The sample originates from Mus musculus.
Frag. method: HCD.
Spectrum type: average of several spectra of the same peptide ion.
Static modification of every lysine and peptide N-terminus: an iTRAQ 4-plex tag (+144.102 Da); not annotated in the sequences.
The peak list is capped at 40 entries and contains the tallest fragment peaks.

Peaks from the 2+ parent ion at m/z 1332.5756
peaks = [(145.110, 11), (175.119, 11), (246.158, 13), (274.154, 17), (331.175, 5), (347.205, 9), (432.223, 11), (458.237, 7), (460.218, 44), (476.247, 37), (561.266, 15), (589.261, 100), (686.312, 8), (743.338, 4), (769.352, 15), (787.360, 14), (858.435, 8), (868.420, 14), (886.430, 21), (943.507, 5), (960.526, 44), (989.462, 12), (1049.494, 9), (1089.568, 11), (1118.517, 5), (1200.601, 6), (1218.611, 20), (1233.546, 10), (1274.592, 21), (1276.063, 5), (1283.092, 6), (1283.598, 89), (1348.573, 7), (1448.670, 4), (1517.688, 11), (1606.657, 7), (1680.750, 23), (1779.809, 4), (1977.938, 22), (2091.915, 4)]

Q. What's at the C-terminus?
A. The residue is arginine (R).

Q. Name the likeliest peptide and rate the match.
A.
- EGEEPTVYS(+79.97)DDEEPKDETAR (firm, 99%)

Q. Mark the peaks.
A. 175.119 -> y1, 246.158 -> y2, 347.205 -> y3, 476.247 -> y4, 960.526 -> y7, 1089.568 -> y8, 1218.611 -> y9, 1448.670 -> y11, 274.154 -> b1, 331.175 -> b2, 460.218 -> b3, 589.261 -> b4, 686.312 -> b5, 787.360 -> b6, 886.430 -> b7, 1049.494 -> b8, 458.237 -> y4-H2O, 943.507 -> y7-NH3, 1200.601 -> y9-H2O, 1517.688 -> y12-H3PO4, 1680.750 -> y13-H3PO4, 1779.809 -> y14-H3PO4, 1977.938 -> y16-H3PO4, 989.462 -> y16-H3PO4++, 769.352 -> b6-H2O, 868.420 -> b7-H2O, 1118.517 -> b9-H3PO4, 1233.546 -> b10-H3PO4, 1348.573 -> b11-H3PO4, 1606.657 -> b13-H3PO4, 432.223 -> a3, 561.266 -> a4, 858.435 -> a7, 1283.598 -> parent-H3PO4++, 145.110 -> intact tag

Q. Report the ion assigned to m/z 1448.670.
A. Assignment for m/z 1448.670: y11, i.e. the last 11 residues (DDEEPKDETAR), charge 1+.

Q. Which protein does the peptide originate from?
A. Membrane-associated progesterone receptor component 1 (Pgrmc1, O55022), residues 173 to 192.